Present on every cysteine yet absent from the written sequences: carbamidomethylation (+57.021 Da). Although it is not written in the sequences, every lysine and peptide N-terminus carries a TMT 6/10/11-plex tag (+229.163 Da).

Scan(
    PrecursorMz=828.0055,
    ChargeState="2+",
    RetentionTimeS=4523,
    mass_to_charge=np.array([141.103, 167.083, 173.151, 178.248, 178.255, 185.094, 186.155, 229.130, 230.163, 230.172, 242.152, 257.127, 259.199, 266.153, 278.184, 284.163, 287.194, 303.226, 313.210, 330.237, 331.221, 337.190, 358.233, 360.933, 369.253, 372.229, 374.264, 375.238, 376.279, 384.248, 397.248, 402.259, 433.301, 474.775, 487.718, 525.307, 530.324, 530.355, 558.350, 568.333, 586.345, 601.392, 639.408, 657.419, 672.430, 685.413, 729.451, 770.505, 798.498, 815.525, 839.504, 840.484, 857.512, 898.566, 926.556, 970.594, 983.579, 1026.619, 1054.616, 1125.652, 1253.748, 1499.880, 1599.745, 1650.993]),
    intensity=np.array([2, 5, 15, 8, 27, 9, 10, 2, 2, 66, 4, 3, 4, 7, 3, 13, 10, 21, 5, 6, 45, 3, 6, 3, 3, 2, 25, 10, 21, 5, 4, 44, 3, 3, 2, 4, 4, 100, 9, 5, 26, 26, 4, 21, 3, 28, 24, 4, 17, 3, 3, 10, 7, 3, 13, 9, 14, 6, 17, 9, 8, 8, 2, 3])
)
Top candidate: TAPSVLQGAAPGK - 0.99
Chemical formula: C68[13C]8H129N17[15N]2O21; Calculated monoisotopic mass: 1653.9820 Da; Share of listed intensity explained: 81%; Cleavages seen: 11 of 12; Order taken from the database: P3-S4
Ion assignments:
ion	m/z
y1	376.279
y2	433.301
y3	530.355
y4	601.392
y5	672.430
y6	729.451
y7	857.512
y8	970.594
y11	1253.748
b1	331.221
b2	402.259
b4	586.345
b5	685.413
b6	798.498
b7	926.556
b8	983.579
b9	1054.616
b10	1125.652
y7-NH3	840.484
b2-H2O	384.248
b4-H2O	568.333
a1	303.226
a2	374.264
a4	558.350
a5	657.419
a6	770.505
a7	898.566
a9	1026.619
PS-H2O internal	167.083
PS internal	185.094
LQ internal	242.152
QGA internal	257.127
PSV-H2O internal	266.153
PSV internal	284.163
PSVL internal	397.248
PSVLQ internal	525.307
whole tag	230.172

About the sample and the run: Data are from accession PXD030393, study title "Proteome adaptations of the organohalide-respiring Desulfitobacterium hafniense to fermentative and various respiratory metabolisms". Source species: Desulfitobacterium hafniense DCB-2. Sample details: strain: DCB-2; material: cells; extract: OFF-Gel peptide fraction; fraction: 12. Proteins were cut into peptides with trypsin. Fragment spectra were generated by HCD and measured on Orbitrap Fusion Lumos.